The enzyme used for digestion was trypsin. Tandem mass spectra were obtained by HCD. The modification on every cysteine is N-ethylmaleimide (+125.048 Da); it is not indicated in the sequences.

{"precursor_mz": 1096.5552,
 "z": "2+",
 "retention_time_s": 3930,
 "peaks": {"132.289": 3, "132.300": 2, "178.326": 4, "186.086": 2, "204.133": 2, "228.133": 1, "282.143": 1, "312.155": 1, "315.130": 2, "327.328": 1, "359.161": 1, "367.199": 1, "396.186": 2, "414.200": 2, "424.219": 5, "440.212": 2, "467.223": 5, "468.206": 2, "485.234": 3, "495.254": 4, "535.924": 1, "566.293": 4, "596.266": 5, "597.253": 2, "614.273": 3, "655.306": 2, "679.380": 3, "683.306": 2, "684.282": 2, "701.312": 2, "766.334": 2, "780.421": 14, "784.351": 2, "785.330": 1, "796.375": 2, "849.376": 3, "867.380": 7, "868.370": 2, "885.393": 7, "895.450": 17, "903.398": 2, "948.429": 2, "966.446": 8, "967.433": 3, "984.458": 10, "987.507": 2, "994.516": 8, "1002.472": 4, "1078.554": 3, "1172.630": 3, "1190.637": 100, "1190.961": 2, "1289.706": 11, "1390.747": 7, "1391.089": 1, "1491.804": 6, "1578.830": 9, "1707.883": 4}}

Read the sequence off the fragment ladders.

The precursor sits at m/z 1096.5552 with charge 2+, so the neutral mass is 2191.096 Da.

y ladder (C-terminus first), start = water + proton (19.018):
y2 204.133: +185.115 = a gap that may be G + K (this step gives no order)
y3 367.199: +163.066 = Y
y4 424.219: +57.020 = G
y5 495.254: +71.035 = A
y6 566.293: +71.039 = A
y7 679.380: +113.087 = L/I
y8 780.421: +101.041 = T
y9 895.450: +115.029 = D
y10 994.516: +99.066 = V
y12 1190.637: +196.121 = a gap that may be P + V (this step gives no order)
y13 1289.706: +99.069 = V
y14 1390.747: +101.041 = T
y15 1491.804: +101.057 = T
y16 1578.830: +87.026 = S
y17 1707.883: +129.053 = E
Delta (MH+ - last y): 484.22 = a gap, left open

Reading the b ions from the N-terminus, with a proton (1.007) as the start:
b(n) 414.200: +413.193 = a gap, left open
b(n) 485.234: +71.034 = A
b(n) 614.273: +129.039 = E
b(n) 701.312: +87.039 = S
b(n) 903.398: +202.086 = a gap that may be A + M, or T + T (this step gives no order)
b(n) 1002.472: +99.074 = V

That gives <413.193>AESTTV<196.121>VDTLAAGY<185.115>; these steps do not settle the rest. L stands for leucine or isoleucine, which have the same mass.

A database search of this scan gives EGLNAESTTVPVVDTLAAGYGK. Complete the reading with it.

Gap 413.193 -> EGLN (413.191)
Gap 196.121 -> PV (196.121)
Gap 185.115 -> GK (185.116)
Peptide mass: 2191.101 Da (calculated).

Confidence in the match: confident
Labelled peaks: 186.086 -> internal-NA, 204.133 -> y2, 228.133 -> internal-LN, 282.143 -> b3-H2O, 315.130 -> internal-NAE, 367.199 -> y3, 396.186 -> b4-H2O, 414.200 -> b4, 424.219 -> y4, 467.223 -> b5-H2O, 468.206 -> b5-NH3, 485.234 -> b5, 495.254 -> y5, 566.293 -> y6, 596.266 -> b6-H2O, 597.253 -> b6-NH3, 614.273 -> b6, 679.380 -> y7, 683.306 -> b7-H2O, 684.282 -> b7-NH3, 701.312 -> b7, 780.421 -> y8, 784.351 -> b8-H2O, 785.330 -> b8-NH3, 885.393 -> b9-H2O, 895.450 -> y9, 903.398 -> b9, 984.458 -> b10-H2O, 994.516 -> y10, 1002.472 -> b10, 1172.630 -> y12-H2O, 1190.637 -> y12, 1289.706 -> y13, 1390.747 -> y14, 1491.804 -> y15, 1578.830 -> y16, 1707.883 -> y17